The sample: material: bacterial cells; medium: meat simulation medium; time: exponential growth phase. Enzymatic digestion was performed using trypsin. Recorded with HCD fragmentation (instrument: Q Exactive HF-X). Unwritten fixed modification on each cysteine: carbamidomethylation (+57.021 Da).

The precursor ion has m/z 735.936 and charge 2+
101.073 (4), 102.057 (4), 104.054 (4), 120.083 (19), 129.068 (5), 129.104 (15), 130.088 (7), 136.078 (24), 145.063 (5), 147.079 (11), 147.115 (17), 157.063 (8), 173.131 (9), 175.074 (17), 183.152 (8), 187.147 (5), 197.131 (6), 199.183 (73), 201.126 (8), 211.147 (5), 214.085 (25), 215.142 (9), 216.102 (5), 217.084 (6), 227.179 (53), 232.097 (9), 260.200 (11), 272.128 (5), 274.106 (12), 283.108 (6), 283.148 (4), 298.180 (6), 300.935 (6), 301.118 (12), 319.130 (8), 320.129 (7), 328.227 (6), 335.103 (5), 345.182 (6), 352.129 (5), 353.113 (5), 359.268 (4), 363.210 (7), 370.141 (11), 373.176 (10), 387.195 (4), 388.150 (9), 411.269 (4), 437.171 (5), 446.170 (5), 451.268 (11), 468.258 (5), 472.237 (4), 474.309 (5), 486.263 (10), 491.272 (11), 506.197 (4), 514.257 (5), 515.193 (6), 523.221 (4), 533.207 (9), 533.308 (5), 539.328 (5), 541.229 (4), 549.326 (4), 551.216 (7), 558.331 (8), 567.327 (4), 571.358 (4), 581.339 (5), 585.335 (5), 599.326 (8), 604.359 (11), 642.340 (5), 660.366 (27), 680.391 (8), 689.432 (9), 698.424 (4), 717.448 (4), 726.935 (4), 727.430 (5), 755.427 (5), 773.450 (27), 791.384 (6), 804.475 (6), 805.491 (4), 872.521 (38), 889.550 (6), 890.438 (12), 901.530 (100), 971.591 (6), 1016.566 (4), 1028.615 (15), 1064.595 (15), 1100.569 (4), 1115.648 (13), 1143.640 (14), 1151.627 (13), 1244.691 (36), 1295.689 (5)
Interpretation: ILTDGVVLGEDVLK
Probability correct: 99%
Modifications: none
Formula: C66H115N15O22
Cleavages seen: 10 of 13
Measured neutral mass: 1469.857 Da
Order not fixed by the main ion series: G9-D11
Assigned peaks: 102.057 = immonium E, 129.104 = y1-H2O, 130.088 = y1-NH3, 147.115 = y1, 199.183 = a2, 227.179 = b2, 260.200 = y2, 272.128 = int DGV, 274.106 = int TDG, 328.227 = b3, 359.268 = y3, 373.176 = int TDGV, 387.195 = int LTDG, 581.339 = b6-H2O, 585.335 = y5-H2O, 660.366 = y6, 698.424 = b7, 726.935 = p-H2O(2+), 773.450 = y7, 872.521 = y8, 971.591 = y9, 1028.615 = y10, 1143.640 = y11, 1244.691 = y12